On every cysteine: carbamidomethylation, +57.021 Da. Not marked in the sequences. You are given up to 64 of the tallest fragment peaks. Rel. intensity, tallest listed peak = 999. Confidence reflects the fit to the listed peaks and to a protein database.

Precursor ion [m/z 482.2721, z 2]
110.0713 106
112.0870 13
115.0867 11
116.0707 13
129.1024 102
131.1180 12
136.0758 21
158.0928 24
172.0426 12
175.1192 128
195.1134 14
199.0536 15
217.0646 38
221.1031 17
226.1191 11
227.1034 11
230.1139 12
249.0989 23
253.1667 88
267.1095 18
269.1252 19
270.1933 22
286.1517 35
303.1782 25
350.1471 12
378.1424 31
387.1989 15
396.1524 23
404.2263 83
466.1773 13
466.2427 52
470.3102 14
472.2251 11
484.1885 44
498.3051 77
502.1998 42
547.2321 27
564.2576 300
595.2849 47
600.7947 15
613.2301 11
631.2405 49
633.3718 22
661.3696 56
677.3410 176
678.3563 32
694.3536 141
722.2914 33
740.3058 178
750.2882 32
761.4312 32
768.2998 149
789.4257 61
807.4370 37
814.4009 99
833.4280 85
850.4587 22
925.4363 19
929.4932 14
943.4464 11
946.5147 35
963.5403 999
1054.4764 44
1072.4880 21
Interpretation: LRVEYQR
Reliability: near certain, 99%
Mods: none
Molecular formula: C42H70N14O12
Calculated mass: 962.5298 Da
Precursor error: -0.1 ppm
Matched intensity: 50%
Bond coverage: 6 of 6
From protein: Unconventional myosin-VIIa (Myo7a, P97479)
Protein positions: 859-865
Protein's organism: Mus musculus
Order not fixed by the main ion series: none
Matched peaks:
112.09	imm(R-NH3)
136.08	imm(Y)
158.09	y1-NH3
175.12	y1
253.17	b2-NH3
270.19	b2
286.15	y2-NH3
303.18	y2
466.24	y3
470.31	a4
498.31	b4
595.28	y4
633.37	a5
661.37	b5
694.35	y5
761.43	a6
789.43	b6
833.43	y6-NH3
850.46	y6
963.54	parent

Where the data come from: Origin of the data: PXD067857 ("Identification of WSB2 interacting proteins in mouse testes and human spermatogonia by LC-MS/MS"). The study's record names Homo sapiens and Mus musculus. Sample conditions: material: testis lysate; treatment: anti-WSB2 pull-down. Digestion was done with trypsin. MS/MS acquired on Orbitrap Fusion Lumos. Fragments with a clear isotope pattern were recalculated as singly charged ions.